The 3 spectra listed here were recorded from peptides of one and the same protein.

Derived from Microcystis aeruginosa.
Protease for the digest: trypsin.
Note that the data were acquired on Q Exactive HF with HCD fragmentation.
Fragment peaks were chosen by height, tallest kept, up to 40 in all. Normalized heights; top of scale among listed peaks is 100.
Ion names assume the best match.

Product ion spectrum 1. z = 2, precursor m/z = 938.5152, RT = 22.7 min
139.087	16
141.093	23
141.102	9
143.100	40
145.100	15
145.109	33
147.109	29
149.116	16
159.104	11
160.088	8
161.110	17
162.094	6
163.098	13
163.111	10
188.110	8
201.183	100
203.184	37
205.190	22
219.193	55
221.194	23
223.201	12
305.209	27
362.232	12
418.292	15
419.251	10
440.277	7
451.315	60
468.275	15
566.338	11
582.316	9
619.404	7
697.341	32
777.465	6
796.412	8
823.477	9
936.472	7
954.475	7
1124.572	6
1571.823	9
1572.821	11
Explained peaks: {"451.315": "y1 +K(+304.21)", "566.338": "y2 +D", "823.477": "y5 +ASV", "468.275": "b1 +(+304.21)-Y", "582.316": "b2 +N", "697.341": "b3 +D", "796.412": "b4 +V", "954.475": "b6 +GT", "1124.572": "b8 +VA", "936.472": "b6-H2O", "440.277": "a1", "305.209": "tag ion"}
Rank 1: (+304.21)-YNDVGTVASVDK(+304.21)
Confidence: high, 99%

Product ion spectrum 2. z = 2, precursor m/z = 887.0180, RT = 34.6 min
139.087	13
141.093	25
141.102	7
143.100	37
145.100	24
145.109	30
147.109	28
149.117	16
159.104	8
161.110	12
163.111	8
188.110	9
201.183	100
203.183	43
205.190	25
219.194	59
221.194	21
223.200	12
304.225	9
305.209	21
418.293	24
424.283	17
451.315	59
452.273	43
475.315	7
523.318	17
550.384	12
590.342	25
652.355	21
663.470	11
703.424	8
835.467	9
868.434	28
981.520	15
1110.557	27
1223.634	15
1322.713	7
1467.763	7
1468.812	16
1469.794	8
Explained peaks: {"451.315": "y1 +K(+304.21)", "550.384": "y2 +V", "663.470": "y3 +L", "452.273": "b1 +(+304.21)-F", "523.318": "b2 +A", "652.355": "b3 +E", "868.434": "b5 +SE", "981.520": "b6 +L", "1110.557": "b7 +E", "1223.634": "b8 +L", "1322.713": "b9 +V", "424.283": "a1"}
Rank 1: (+304.21)-FAESELELVK(+304.21)
Confidence: high, 99%

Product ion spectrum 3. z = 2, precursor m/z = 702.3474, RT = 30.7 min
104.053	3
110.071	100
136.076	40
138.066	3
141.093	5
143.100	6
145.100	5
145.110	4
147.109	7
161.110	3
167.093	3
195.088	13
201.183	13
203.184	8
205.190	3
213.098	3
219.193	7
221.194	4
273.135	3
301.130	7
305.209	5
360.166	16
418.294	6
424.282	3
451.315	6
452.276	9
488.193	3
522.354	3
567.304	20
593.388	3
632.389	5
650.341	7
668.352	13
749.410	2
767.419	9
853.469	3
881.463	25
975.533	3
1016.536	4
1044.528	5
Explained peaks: {"360.166": "y3 +HGF", "452.276": "b1 +(+304.21)-F", "567.304": "b2 +D", "668.352": "b3 +T", "767.419": "b4 +V", "881.463": "b5 +N", "1044.528": "b6 +Y", "650.341": "b3-H2O", "749.410": "b4-H2O", "424.282": "a1", "853.469": "a5", "1016.536": "a6", "167.093": "internal HG-CO", "195.088": "internal HG", "273.135": "internal YH-CO", "301.130": "internal YH", "110.071": "immonium H", "136.076": "immonium Y", "305.209": "tag ion"}
Rank 1: (+304.21)-FDTVNYHGF
Confidence: high, 99%

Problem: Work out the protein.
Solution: Photosystem I reaction center subunit IV (psaE, B0JLH8).

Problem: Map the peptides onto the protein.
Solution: YNDVGTVASVDK (20-31), FDTVNYHGF (42-50), FAESELELVK (62-71).

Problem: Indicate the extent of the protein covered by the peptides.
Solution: The sequence coverage is 31 of 77 residues, equal to 40%.